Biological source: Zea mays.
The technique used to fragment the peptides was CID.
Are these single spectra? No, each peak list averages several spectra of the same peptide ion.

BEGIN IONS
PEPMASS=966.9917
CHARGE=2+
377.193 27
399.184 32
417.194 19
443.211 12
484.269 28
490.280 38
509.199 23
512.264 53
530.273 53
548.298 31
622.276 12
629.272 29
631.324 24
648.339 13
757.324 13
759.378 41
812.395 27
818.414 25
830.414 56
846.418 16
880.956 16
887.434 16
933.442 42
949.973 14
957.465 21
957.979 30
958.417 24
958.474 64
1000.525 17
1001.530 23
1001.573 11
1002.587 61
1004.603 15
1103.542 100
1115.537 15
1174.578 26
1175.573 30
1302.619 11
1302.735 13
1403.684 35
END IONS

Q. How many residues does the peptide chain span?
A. Length: 18 residues.

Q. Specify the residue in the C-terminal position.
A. Lysine [K].

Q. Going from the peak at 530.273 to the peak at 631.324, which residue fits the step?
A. The residue matching the gap of 101.051 is threonine (T), residue mass 101.048.

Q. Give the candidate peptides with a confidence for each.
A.
* LESSITQAGIDNDVLETK | very strong, 99%

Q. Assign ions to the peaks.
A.
y3 377.19
y4 490.28
y7 818.41
y8 933.44
y10 1103.54
y11 1174.58
y12 1302.62
y13 1403.68
b4 417.19
b5 530.27
b6 631.32
b7 759.38
b8 830.41
b9 887.43
b10 1000.53
b11 1115.54
b4-H2O 399.18
b5-H2O 512.26
b8-H2O 812.40
precursor-H2O 2+ 957.98
precursor-NH3 2+ 958.47
y11 isotope 1175.57

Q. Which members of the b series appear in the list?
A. b4, b5, b6, b7, b8, b9, b10 and b11.

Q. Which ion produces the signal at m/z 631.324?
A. m/z 631.324 is identified as b6, representing the first 6 residues (LESSIT), charge 1+.